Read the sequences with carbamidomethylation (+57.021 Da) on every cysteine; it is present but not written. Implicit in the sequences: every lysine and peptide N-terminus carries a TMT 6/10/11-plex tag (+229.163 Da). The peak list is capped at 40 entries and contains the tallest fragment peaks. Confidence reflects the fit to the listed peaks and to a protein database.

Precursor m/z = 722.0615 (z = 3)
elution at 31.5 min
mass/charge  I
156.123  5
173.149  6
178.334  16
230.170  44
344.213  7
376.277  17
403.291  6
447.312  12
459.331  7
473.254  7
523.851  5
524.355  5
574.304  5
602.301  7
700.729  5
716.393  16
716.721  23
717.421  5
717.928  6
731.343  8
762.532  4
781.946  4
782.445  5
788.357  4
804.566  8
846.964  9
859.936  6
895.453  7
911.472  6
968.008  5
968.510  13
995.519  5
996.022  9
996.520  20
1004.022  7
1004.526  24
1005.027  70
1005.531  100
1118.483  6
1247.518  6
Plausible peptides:
1. NEEEGNSEEIKAK (99%)
Theoretical neutral mass: 2163.1628 Da
Intensity explained: 39%
Species: Homo sapiens
Residues whose order the peaks leave open: N6-E8
Marked peaks:
230.170 → cleaved tag
344.213 → b1
376.277 → y1
447.312 → y2
459.331 → y4++
473.254 → b2
523.851 → y5++
524.355 → y5++ 13C
574.304 → a3
602.301 → b3
716.393 → precursor-NH3+++
716.721 → precursor-NH3+++ 13C
717.421 → y9++
717.928 → y9++ 13C
731.343 → b4
781.946 → y10++
782.445 → y10++ 13C
788.357 → b5
804.566 → y3
1118.483 → b8
1247.518 → b9

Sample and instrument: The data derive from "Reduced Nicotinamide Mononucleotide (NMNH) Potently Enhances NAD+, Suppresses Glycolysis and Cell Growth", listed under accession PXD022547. The sample was sourced from Homo sapiens. Protease: trypsin. Acquired on Orbitrap Fusion Lumos with HCD.